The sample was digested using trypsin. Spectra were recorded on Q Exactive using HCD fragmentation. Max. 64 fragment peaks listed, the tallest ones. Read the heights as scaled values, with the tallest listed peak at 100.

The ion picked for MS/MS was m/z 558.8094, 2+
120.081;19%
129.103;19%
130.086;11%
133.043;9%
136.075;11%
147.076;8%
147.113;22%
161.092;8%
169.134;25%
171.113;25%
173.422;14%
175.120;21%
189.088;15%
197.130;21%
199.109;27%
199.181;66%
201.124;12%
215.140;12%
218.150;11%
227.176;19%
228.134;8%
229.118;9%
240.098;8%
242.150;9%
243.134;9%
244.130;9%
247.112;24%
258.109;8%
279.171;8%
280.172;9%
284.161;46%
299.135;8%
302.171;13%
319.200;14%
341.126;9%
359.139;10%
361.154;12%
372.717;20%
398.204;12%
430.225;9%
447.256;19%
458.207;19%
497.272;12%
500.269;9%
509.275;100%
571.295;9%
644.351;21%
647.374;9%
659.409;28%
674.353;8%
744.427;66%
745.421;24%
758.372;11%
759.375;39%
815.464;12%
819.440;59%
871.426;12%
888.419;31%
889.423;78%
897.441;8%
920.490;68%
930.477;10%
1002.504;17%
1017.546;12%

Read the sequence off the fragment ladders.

The precursor appears at m/z 558.8094 with charge 2+; its neutral mass is 1115.604 Da.

y ladder, starting at 19.018 for water plus a proton, read from the C-terminus:
y1 147.113: +128.095 = K
y2 218.150: +71.037 = A
y3 319.200: +101.050 = T
y4 447.256: +128.056 = Q
y6 659.409: +212.153 = a gap (could be L/I + V, in either order)
y7 819.440: +160.031 = C(+57.02)
y8 920.490: +101.050 = T
y9 1017.546: +97.056 = P
Intact peptide (MH+) less the final y ion: 99.07 = V

b series (read from the N-terminus; start 1.007, a proton):
b2 197.130: +196.123 = a gap (could be P + V, in either order)
b4 458.207: +261.077 = a gap (could be C(+57.02) + T, or M(+15.99) + N, in either order)

Putting the steps together: VPTC(+57.02)<212.153>QTAK. This is not a full sequence.

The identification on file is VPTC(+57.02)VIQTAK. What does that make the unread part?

- VI: calculated 212.152, observed 212.153
Whole peptide: calculated 1115.601 Da, measured 1115.604.

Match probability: 99%
What each peak is: y1-H2O (129.103), y1-NH3 (130.086), imm. C(cam) (133.043), y1 (147.113), a2 (169.134), b2 (197.130), y2-NH3 (201.124), y2 (218.150), y3-NH3 (302.171), y3 (319.200), internal PTC(+57.02)-H2O (341.126), internal PTC(+57.02) (359.139), internal TC(+57.02)V (361.154), y4 (447.256), b4 (458.207), y9-H2O++ (500.269), y9++ (509.275), internal PTC(+57.02)VI (571.295), y6 (659.409), y7 (819.440), y8 (920.490), y9 (1017.546)